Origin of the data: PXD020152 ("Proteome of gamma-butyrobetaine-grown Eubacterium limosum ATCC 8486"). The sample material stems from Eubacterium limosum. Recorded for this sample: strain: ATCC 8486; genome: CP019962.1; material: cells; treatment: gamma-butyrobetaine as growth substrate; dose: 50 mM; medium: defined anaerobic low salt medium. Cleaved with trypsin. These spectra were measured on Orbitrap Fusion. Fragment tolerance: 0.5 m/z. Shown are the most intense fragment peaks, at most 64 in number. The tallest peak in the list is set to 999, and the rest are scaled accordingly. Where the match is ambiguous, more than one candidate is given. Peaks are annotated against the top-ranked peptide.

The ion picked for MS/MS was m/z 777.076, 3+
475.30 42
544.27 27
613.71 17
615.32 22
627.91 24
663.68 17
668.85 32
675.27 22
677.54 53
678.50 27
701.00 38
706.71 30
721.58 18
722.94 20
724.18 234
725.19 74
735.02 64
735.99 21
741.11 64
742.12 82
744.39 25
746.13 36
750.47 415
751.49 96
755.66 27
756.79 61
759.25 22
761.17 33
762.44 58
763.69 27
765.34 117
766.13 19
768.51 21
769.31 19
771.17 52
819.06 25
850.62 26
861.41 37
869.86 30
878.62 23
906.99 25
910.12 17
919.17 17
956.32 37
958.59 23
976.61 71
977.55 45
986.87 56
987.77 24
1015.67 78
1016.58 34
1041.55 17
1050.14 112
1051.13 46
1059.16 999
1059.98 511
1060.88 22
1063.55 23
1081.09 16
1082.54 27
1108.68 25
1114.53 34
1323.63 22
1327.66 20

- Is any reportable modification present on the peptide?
  Yes. To report: oxidation on M11.

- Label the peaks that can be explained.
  {"y21^2+": 1059.16, "y21-H2O^2+": 1050.14, "y20^2+": 1015.67, "b14^2+": 735.02, "y8": 762.44, "y5": 475.30, "y9": 861.41, "y16^2+": 850.62, "y22^2+": 1108.68, "b12^2+": 627.91, "b21^2+": 1063.55, "b17^2+": 878.62, "y7": 675.27}

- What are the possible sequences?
  * IVSGGTDNHLM(ox)LVDVSTVGLTGK | 0.99

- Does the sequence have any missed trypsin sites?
  Missed sites: 0.

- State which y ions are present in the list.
  y5, y7, y8, y9, y16, y20, y21 and y22.